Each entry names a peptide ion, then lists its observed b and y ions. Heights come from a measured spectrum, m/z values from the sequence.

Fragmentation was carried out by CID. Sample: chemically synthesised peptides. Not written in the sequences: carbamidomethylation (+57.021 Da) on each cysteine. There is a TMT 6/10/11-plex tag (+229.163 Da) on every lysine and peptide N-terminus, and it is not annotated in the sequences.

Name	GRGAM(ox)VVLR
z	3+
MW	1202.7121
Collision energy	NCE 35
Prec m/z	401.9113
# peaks
515.307;60 = b8^2+
486.340;20 = y4
459.271;20 = y8^2+
458.765;30 = b7^2+
409.231;10 = b6^2+
387.271;30 = y3
381.221;999 = y7^2+
175.119;20 = y1

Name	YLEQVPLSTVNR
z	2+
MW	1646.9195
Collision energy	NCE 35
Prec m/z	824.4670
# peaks
1473.815;60 = b11
1359.772;10 = b10
1260.704;20 = b9
1255.700;280 = y11
1159.656;40 = b8
1142.616;280 = y10
1072.624;80 = b7
1013.574;280 = y9
959.540;20 = b6
885.515;200 = y8
862.487;809 = b5
786.447;999 = y7
763.419;659 = b4
689.394;20 = y6
635.360;440 = b3
576.310;50 = y5
507.291;50 = y9^2+
506.318;210 = b2
489.278;30 = y4
393.727;60 = y7^2+
393.234;290 = b1
388.230;20 = y3
289.162;10 = y2

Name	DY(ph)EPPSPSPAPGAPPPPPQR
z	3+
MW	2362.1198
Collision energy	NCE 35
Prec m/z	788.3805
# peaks
1575.693;270 = b13
1350.582;290 = b10
1182.492;170 = b8
1181.643;50 = y12
1095.460;120 = b7
1084.590;20 = y11
1013.553;390 = y10
1009.972;30 = y19^2+
998.407;370 = b6
916.500;90 = y9
911.375;20 = b5
888.457;20 = y18^2+
859.478;260 = y8
823.936;80 = y17^2+
814.322;40 = b4
775.410;20 = y16^2+
717.269;370 = b3
691.389;250 = y6
683.367;370 = y14^2+
634.841;70 = y13^2+
594.336;519 = y5
588.227;40 = b2
542.799;20 = y11^2+
507.280;470 = y10^2+
497.283;130 = y4
430.243;30 = y8^2+
400.230;70 = y3
394.724;999 = y7^2+
346.198;70 = y6^2+
345.197;30 = b1
297.672;70 = y5^2+
249.145;20 = y4^2+

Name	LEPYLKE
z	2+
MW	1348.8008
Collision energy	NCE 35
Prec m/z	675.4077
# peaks
1007.561;200 = y6
878.518;999 = y5
845.497;60 = b5
781.466;40 = y4
732.413;70 = b4
618.402;90 = y3
601.881;450 = b6^2+
569.350;10 = b3
505.318;120 = y2
472.297;789 = b2
343.254;250 = b1

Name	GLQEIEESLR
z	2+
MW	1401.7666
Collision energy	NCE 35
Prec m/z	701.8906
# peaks
1228.662;200 = b9
1116.589;260 = y9
1115.578;290 = b8
1028.546;809 = b7
1003.505;260 = y8
899.504;999 = b6
875.447;150 = y7
770.461;569 = b5
746.404;519 = y6
657.377;849 = b4
633.320;150 = y5
558.798;20 = y9^2+
528.334;290 = b3
504.278;839 = y4
400.276;240 = b2
375.235;559 = y3
288.203;50 = y2
287.192;150 = b1

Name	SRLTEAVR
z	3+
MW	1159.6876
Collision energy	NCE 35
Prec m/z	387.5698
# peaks
887.515;80 = b6
816.478;10 = b5
688.399;90 = y6
575.315;200 = y5
493.795;929 = b7^2+
474.267;370 = y4
473.303;20 = b2
444.261;999 = b6^2+
422.754;40 = y7^2+
408.742;529 = b5^2+
345.224;450 = y3
344.221;60 = b4^2+
317.202;50 = b1
293.697;20 = b3^2+
288.161;20 = y5^2+
274.187;80 = y2
237.155;270 = b2^2+
175.119;380 = y1

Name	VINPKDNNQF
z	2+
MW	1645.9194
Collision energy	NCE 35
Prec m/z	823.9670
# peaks
1353.789;10 = b8
1318.695;210 = y9
1239.746;10 = b7
1205.611;230 = y8
1125.703;90 = b6
1091.568;370 = y7
1010.676;20 = b5
994.516;30 = y6
741.427;559 = b9^2+
677.398;270 = b8^2+
659.851;30 = y9^2+
620.377;80 = b7^2+
563.355;999 = b6^2+
556.366;250 = b3
546.288;10 = y7^2+
522.231;10 = y4
505.842;70 = b5^2+
442.323;170 = b2
329.239;210 = b1

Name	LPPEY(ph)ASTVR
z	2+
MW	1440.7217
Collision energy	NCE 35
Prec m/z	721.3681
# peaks
1267.617;10 = b9
1099.482;999 = y9
1002.429;40 = y8
980.469;10 = b6
776.334;30 = y6
666.402;20 = b4
550.245;110 = y9^2+
501.718;30 = y8^2+
343.254;450 = b1

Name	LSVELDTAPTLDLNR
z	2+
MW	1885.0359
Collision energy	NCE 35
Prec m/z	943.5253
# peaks
1711.932;40 = b14
1597.889;10 = b13
1543.796;210 = y14
1484.805;210 = b12
1456.764;80 = y13
1369.778;40 = b11
1357.696;200 = y12
1256.694;30 = b10
1228.653;280 = y11
1155.646;10 = b9
1115.569;210 = y10
1058.593;360 = b8
1000.542;989 = y9
987.556;170 = b7
899.495;180 = y8
886.508;999 = b6
828.457;430 = y7
772.402;40 = y14^2+
771.481;200 = b5
731.405;20 = y6
658.397;410 = b4
630.357;80 = y5
529.355;140 = b3
517.273;50 = y4
500.775;20 = y9^2+
430.286;160 = b2
414.732;20 = y7^2+
402.246;350 = y3
343.254;130 = b1

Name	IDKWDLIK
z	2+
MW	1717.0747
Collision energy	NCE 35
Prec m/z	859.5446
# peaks
1375.835;120 = y7
1342.813;390 = b7
1260.808;280 = y6
1229.729;100 = b6
1116.645;999 = b5
1001.618;100 = b4
903.550;70 = y5
815.539;340 = b3
717.471;160 = y4
688.421;220 = y7^2+
671.910;70 = b7^2+
630.908;849 = y6^2+
615.368;140 = b6^2+
602.444;789 = y3
558.826;250 = b5^2+
501.313;10 = b4^2+
489.360;170 = y2
458.281;220 = b2
376.276;350 = y1
359.239;30 = y4^2+
343.254;60 = b1

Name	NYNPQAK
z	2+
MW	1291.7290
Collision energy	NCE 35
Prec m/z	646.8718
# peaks
949.530;240 = y6
917.468;230 = b6
846.431;150 = b5
786.467;400 = y5
718.372;70 = b4
672.424;999 = y4
621.319;839 = b3
575.371;90 = y3
507.276;330 = b2
475.269;260 = y6^2+
447.313;220 = y2
376.276;320 = y1
344.213;220 = b1
336.716;40 = y4^2+